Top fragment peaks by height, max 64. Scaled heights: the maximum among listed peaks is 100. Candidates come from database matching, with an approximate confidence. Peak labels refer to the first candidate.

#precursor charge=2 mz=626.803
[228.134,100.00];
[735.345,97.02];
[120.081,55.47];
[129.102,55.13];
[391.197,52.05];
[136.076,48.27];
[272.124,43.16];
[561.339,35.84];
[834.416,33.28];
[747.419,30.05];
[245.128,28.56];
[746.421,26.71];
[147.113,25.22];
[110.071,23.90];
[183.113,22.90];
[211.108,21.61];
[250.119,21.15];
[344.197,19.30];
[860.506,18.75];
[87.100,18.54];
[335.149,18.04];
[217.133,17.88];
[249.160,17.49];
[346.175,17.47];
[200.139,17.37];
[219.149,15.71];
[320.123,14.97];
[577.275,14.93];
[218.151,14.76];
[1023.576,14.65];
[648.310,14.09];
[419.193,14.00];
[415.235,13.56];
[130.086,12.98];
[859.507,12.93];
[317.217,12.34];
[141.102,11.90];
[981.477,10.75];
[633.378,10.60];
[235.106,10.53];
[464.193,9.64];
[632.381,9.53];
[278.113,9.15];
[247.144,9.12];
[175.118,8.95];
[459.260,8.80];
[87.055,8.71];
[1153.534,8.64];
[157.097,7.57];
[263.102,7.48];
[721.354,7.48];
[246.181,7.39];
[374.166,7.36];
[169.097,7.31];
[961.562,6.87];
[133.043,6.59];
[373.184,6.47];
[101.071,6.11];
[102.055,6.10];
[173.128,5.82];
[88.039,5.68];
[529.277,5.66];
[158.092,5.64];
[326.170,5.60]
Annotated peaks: {"175.118": "y1+ +R", "335.149": "y2+ +C(cam)", "464.193": "y3+ +E", "577.275": "y4+ +I", "648.310": "y5+ +A", "735.345": "y6+ +S", "834.416": "y7+ +V", "981.477": "y8+ +F", "1153.534": "y10+ +GD", "157.097": "b2+ +VG", "272.124": "b3+ +D", "419.193": "b4+ +F", "158.092": "y1-NH3+", "129.102": "a2+", "391.197": "a4+", "320.123": "int GDF", "88.039": "imm D", "102.055": "imm E", "120.081": "imm F", "133.043": "imm C(cam)"}
Proposed peptides:
1) VGDFVSAIEC(cam)R, 99%
Modified residues: carbamidomethylation on C10 | Chemical formula: C53H85N15O18S | Bonds covered: 10 of 10 | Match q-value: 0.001

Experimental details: The sample: organism: Helicobacter pylori. Protein digestion was performed with trypsin.